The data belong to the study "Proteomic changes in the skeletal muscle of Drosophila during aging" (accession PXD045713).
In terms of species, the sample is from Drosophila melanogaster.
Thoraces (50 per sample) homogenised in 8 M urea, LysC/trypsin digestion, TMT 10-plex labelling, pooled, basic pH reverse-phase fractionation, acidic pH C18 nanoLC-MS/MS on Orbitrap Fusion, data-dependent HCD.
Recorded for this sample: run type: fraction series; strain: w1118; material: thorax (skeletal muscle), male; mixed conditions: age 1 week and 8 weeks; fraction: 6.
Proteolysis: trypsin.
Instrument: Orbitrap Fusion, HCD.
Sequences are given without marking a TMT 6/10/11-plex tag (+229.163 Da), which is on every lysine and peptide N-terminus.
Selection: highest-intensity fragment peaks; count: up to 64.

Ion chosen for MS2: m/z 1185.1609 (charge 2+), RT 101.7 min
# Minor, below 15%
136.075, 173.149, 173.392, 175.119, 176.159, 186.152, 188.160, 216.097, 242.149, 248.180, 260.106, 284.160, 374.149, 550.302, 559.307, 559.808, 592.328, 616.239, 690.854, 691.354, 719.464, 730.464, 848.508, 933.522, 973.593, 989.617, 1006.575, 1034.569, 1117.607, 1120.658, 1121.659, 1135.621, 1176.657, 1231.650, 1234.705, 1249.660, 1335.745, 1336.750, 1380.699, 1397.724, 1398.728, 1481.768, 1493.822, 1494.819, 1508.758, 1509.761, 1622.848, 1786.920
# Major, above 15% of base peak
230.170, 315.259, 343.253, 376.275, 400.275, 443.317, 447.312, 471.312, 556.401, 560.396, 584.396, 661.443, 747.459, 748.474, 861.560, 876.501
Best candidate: IGAIYEGTTNMQLSTIAK (99%)
Molecular formula: C99[13C]8H179N23[15N]2O32S | Monoisotopic mass: 2368.3078 Da | Error: -0.2 ppm | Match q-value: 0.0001 | Neutral mass: 2368.307 Da | Residues the ladder does not order: none
Fragment assignments: whole tag = 230.170; b3 = 471.312; b4 = 584.396; y2 = 447.312; y1 = 376.275; b6 = 876.501; b2 = 400.275; y5 = 748.474; b1 = 343.253; b5 = 747.459; a1 = 315.259; a3 = 443.317; y3 = 560.396; a4 = 556.401; y6 = 861.560; y4 = 661.443; b10 = 1249.660; y7 = 989.617; b7 = 933.522; b8 = 1034.569; b12 isotope = 1509.761; a5 = 719.464; y13 = 1622.848; b11 = 1380.699; a6 = 848.508; y12 isotope = 1494.819; y8 isotope = 1121.659; y8 = 1120.658; a8 = 1006.575; QL internal = 242.149; b12 = 1508.758; y12 = 1493.822; b9 = 1135.621; y9 = 1234.705; b9-H2O = 1117.607; y10 isotope = 1336.750; NMQ internal = 374.149; y10 = 1335.745; b10-H2O = 1231.650; y5-H2O = 730.464; Y immonium = 136.075; MQ internal = 260.106; TN internal = 216.097